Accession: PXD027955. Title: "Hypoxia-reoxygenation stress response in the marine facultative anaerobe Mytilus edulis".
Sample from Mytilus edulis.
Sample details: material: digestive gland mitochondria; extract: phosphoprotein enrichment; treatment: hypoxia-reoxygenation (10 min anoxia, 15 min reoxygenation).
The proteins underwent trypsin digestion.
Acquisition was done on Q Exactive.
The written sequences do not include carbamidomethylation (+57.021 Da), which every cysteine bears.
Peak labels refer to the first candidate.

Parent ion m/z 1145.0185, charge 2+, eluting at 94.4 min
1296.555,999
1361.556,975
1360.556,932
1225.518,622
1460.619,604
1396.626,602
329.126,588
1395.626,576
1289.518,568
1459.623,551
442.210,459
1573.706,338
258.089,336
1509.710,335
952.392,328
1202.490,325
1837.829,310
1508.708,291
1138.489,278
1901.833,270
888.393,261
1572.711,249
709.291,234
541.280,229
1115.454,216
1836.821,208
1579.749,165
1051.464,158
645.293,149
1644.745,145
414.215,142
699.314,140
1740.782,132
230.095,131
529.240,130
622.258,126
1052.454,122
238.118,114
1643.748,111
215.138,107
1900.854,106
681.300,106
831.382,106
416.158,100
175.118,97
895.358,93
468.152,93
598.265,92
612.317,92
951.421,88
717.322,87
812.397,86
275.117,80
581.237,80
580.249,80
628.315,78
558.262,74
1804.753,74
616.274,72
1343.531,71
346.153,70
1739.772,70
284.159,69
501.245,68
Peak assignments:
175.118 → y1 +R
622.258 → y5
709.291 → y6 +S
952.392 → y8 +GW
1115.454 → y9 +Y
1202.490 → y10 +S
1289.518 → y11 +S
1360.556 → y12 +A
1459.623 → y13 +V
1572.711 → y14 +L
1643.748 → y15 +A
215.138 → b2 +LT
717.322 → b7
558.262 → y5-64
645.293 → y6-64
888.393 → y8-64
1138.489 → y10-64
1225.518 → y11-64
1296.555 → y12-64
1343.531 → y12-17
1395.626 → y13-64
1508.708 → y14-64
1579.749 → y15-64
1739.772 → y16-64
1836.821 → y17-64
284.159 → b3-18
699.314 → b7-18
812.397 → b8-18
329.126 → internal PCA
416.158 → internal SPCA
442.210 → internal PCAL
541.280 → internal PCALV
612.317 → internal PCALVA
1361.556 → y12 iso1
1396.626 → y13-64 iso1
1460.619 → y13 iso1
1509.710 → y14-64 iso1
1573.706 → y14 iso1
1644.745 → y15 iso1
1740.782 → y16-64 iso1
1837.829 → y17-64 iso1
Shortlist:
- LTSSPCALVASSYGWSGNM(+15.99)ER | 99%
Elemental formula: C96H149N27O34S2
Calculated monoisotopic mass: 2288.0202 Da
Intensity explained: 83%
Backbone bonds with an ion: 12 of 20
Order taken from the database: L1-T2, S3-C6, G14-W15, G17-E20